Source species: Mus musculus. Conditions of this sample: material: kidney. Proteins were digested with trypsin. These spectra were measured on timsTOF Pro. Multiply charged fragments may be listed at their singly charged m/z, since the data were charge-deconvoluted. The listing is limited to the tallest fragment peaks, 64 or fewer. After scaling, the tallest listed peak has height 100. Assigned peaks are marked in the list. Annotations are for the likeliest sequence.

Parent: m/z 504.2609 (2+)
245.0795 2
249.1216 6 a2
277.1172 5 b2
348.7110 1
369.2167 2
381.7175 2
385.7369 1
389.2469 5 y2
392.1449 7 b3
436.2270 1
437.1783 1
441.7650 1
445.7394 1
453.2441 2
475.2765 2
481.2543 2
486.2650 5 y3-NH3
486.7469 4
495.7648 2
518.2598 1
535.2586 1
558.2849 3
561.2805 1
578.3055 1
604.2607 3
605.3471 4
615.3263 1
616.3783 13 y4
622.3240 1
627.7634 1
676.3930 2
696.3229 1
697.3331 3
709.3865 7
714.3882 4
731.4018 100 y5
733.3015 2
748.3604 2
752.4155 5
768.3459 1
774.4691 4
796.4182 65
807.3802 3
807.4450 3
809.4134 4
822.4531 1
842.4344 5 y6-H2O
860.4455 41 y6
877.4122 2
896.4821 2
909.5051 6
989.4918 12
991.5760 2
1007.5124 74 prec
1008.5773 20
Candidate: FEDLNK(+86.04)R (90%)
Mods: hydroxyisobutyrylation on K6
Molecular formula: C44H70N12O15
Theoretical neutral mass: 1006.5084 Da
Cleavages seen: 4 of 6
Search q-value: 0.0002
Neutral mass: 1006.507 Da